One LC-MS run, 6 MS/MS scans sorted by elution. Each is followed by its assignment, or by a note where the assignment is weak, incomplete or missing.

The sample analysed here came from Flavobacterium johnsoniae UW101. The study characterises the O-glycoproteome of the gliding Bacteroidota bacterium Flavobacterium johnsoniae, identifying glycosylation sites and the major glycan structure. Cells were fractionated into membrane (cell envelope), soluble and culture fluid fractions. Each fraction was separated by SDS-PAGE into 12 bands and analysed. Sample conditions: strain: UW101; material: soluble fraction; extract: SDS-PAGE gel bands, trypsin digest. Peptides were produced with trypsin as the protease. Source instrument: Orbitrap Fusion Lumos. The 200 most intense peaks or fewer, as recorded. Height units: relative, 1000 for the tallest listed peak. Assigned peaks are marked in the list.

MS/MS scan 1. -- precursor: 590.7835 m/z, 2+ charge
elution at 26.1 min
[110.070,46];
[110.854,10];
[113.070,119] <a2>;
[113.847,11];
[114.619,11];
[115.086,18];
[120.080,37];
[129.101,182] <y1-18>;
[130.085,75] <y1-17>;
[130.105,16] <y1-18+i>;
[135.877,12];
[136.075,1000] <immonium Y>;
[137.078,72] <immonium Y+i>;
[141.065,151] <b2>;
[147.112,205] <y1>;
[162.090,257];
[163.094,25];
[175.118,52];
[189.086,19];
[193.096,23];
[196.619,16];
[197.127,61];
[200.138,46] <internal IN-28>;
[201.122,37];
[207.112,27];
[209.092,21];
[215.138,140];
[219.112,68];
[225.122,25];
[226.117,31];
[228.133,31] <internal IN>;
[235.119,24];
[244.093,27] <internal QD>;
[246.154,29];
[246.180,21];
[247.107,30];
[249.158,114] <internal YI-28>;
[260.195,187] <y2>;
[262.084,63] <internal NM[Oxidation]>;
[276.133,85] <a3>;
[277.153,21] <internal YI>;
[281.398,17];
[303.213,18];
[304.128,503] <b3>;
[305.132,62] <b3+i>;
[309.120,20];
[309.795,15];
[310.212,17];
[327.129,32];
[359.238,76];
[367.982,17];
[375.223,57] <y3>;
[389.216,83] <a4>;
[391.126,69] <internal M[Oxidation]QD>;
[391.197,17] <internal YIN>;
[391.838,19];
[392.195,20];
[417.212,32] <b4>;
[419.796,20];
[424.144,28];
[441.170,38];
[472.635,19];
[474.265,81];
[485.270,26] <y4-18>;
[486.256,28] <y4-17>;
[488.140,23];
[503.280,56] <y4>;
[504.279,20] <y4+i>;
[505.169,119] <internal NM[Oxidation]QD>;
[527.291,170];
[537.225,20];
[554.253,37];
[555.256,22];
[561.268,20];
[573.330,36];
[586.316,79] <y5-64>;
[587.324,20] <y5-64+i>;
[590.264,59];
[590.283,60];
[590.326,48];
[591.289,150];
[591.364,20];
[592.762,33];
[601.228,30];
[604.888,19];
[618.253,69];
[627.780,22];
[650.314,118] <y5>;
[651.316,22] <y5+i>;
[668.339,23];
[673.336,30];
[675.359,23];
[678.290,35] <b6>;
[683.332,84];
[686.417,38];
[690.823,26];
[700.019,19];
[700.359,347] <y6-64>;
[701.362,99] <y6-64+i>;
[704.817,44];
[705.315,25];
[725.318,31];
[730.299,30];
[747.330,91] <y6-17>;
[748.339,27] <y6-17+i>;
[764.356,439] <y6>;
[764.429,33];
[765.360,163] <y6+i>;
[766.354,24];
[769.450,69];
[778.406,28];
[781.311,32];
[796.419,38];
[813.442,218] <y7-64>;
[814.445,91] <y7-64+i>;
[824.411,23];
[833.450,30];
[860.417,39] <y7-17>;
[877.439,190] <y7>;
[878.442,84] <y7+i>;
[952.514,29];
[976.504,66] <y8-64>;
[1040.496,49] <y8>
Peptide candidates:
- [Delta:H(2)C(2)]-GGYINM[Oxidation]QDIK: 90%
PTMs: an acetaldehyde adduct on the N-terminus and oxidation on M6; Protein's organism: Flavobacterium johnsoniae; Residues the ladder does not order: G1-G2

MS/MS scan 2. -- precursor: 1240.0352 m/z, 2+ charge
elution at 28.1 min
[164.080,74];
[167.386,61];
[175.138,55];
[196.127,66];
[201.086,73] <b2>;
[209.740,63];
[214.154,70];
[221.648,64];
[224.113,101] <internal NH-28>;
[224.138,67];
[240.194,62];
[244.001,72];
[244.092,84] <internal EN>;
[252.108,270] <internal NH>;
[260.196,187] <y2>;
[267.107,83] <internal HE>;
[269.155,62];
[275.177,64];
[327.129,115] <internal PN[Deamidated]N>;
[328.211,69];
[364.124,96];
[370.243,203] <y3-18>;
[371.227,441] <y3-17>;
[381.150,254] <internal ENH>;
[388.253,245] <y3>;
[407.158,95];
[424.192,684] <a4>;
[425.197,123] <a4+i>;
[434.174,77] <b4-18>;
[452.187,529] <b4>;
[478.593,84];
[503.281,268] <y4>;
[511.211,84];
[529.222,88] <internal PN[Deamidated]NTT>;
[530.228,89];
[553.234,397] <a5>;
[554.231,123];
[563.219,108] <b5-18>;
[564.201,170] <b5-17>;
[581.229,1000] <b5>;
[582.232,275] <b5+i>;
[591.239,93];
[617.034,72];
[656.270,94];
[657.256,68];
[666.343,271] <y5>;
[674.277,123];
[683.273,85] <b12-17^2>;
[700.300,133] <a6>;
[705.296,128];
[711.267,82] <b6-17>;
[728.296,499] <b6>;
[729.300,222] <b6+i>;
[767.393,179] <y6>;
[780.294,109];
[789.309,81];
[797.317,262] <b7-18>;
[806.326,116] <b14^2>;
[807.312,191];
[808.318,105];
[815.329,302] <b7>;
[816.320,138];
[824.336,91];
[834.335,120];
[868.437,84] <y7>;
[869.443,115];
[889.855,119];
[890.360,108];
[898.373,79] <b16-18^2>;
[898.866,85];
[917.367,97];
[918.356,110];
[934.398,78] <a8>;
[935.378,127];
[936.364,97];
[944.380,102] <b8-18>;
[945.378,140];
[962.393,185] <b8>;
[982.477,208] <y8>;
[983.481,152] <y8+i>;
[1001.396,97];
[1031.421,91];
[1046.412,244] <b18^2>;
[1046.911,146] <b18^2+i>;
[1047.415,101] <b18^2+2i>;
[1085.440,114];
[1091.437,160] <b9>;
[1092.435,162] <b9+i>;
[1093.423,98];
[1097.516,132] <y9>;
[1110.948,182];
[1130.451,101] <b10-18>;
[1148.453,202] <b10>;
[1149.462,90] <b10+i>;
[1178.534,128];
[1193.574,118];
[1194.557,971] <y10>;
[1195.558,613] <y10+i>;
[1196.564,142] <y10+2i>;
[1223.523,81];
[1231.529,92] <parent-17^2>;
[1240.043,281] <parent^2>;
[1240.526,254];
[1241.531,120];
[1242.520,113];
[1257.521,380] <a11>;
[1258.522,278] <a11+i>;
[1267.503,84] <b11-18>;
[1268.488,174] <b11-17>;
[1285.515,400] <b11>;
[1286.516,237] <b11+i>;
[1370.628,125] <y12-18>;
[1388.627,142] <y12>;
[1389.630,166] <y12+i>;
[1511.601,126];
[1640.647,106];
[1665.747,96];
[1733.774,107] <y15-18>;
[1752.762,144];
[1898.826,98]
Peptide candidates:
- AENHEFSFEGHPN[Deamidated]NTTYDQLK: 95%
PTMs: deamidation on N13; Protein's organism: Flavobacterium johnsoniae; Residues the ladder does not order: A1-E2, N3-H4, L20-K21

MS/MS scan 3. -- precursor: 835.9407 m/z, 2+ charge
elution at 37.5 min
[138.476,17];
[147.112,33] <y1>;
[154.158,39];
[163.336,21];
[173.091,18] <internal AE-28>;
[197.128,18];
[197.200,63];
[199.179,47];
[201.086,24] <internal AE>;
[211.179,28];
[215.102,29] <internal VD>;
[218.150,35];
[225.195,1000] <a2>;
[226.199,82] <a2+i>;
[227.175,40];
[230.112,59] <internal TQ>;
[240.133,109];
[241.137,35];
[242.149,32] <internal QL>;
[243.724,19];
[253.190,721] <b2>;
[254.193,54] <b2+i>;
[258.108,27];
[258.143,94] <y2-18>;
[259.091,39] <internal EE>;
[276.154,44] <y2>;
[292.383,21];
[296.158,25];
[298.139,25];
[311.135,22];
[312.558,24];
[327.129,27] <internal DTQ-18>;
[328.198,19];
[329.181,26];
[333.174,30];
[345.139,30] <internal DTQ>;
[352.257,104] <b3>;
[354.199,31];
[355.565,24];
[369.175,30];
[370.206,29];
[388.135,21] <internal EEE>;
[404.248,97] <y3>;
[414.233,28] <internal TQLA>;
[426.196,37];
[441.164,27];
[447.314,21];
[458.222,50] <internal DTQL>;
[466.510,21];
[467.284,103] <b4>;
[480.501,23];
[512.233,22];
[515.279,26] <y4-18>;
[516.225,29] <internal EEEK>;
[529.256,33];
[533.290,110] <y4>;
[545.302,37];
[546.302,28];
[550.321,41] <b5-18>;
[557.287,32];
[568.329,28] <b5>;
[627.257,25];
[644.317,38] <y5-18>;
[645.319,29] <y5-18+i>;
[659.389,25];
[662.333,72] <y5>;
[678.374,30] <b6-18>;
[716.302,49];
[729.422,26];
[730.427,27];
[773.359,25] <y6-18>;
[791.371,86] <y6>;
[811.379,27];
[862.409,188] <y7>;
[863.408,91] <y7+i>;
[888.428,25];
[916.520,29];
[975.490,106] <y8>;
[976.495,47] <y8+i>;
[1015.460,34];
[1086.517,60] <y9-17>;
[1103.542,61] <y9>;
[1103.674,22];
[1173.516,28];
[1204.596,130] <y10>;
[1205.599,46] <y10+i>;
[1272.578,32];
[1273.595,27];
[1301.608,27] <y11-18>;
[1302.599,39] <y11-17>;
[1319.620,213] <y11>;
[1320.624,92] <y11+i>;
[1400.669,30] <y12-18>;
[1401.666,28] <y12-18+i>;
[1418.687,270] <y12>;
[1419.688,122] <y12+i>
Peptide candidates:
- [Delta:H(2)C(2)]-ILVDTQLAEEEKEK: 85%
PTMs: an acetaldehyde adduct on the N-terminus; Protein's organism: Flavobacterium johnsoniae; Residues the ladder does not order: I1-L2

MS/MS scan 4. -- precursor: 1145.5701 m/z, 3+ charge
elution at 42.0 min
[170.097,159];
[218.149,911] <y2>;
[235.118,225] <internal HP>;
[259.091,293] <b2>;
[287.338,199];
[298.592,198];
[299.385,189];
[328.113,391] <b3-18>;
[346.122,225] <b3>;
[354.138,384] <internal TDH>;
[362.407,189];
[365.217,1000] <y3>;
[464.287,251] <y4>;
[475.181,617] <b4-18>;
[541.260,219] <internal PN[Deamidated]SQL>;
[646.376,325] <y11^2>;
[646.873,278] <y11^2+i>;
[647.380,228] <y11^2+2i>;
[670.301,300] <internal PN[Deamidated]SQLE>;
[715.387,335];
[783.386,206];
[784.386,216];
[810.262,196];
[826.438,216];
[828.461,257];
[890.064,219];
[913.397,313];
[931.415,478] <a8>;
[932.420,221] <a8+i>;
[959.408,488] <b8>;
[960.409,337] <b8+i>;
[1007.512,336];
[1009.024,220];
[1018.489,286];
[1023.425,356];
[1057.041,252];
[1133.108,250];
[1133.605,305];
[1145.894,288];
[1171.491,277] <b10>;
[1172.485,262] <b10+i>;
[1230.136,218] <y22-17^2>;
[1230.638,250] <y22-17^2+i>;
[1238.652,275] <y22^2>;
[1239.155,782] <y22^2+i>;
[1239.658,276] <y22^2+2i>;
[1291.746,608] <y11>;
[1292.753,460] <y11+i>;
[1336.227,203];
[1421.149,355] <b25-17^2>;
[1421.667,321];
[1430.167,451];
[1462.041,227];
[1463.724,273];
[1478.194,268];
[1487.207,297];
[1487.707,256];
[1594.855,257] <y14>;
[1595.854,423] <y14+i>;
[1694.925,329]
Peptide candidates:
- EESFITDHPN[Deamidated]SQLEIVSTDYRPVAQLVFAK: 30%
- EESFITDHPNSQ[Deamidated]LEIVSTDYRPVAQLVFAK: 10%

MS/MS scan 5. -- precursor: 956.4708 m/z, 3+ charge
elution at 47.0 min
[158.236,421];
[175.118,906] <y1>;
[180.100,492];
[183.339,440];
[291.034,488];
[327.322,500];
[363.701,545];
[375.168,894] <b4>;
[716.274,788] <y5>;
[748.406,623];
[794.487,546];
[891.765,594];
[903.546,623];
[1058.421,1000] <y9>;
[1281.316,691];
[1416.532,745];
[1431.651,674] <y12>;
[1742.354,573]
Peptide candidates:
- LM[Oxidation]GGIIQGGVPDPALLFLGIGDHEC[Carbamidomethyl]DR isolated at M+1: 55%
- LM[Oxidation]GGIIQ[Deamidated]GGVPDPALLFLGIGDHEC[Carbamidomethyl]DR: 5%

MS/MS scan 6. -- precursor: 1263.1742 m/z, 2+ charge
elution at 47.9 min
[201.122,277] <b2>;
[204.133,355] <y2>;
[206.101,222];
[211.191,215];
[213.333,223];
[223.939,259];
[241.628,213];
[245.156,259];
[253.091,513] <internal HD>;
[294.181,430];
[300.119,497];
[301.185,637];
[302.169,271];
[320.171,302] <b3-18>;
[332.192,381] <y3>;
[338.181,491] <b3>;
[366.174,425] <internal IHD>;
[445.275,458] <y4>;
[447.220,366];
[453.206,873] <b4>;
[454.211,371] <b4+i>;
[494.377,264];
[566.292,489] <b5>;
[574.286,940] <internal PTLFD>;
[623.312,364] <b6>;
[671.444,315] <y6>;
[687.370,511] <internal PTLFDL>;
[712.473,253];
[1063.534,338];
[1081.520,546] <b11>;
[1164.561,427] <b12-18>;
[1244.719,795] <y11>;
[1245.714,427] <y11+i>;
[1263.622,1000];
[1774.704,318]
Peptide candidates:
- SIHDLGNSSVATVPTLFDLILQGK: 90%
PTMs: none; Protein's organism: Flavobacterium johnsoniae; Residues the ladder does not order: S1-I2, N7-A11, T12-V13, P14-D18, G23-K24